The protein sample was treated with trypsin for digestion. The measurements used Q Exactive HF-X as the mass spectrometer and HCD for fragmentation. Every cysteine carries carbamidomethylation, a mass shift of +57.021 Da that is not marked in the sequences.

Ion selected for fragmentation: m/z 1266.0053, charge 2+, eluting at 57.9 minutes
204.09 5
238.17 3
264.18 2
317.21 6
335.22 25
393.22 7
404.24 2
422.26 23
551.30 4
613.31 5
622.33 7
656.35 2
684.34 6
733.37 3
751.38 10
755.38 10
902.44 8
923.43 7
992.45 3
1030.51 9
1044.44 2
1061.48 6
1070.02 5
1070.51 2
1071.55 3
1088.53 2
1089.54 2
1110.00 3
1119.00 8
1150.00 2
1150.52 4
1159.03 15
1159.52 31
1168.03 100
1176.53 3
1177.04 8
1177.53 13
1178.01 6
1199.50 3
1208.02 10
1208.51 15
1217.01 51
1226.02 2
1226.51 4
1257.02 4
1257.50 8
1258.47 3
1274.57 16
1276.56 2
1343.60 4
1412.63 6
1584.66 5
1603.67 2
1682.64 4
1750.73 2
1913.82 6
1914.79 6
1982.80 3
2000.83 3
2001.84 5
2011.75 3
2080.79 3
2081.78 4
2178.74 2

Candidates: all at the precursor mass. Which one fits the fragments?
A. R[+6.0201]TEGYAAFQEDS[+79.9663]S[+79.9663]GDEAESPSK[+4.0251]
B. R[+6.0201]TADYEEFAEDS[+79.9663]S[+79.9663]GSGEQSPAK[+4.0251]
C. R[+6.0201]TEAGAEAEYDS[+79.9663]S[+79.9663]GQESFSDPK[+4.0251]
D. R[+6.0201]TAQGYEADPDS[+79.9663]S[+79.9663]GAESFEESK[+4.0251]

Answer: A
b and y ions matched to peaks: 16 for A, 3 for B, 4 for C and 2 for D.

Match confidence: very strong, 99%
Matched peaks: y2 (238.17) | b2 (264.18) | y3-H2O (317.21) | y3 (335.22) | b3 (393.22) | y4-H2O (404.24) | y4 (422.26) | y5 (551.30) | b5 (613.31) | y6 (622.33) | b6 (684.34) | y7-H2O (733.37) | y7 (751.38) | b7 (755.38) | b8 (902.44) | y9 (923.43) | y10-H3PO4 (992.45) | b9 (1030.51) | prec-H3PO4++ (1217.01) | prec-H2O++ (1257.02) | prec-NH3++ (1257.50) | b11 (1274.57) | b12-H3PO4 (1343.60) | b15-H3PO4 (1682.64) | b18-H3PO4 (2011.75) | y18 (2081.78) | b19-H2O (2178.74)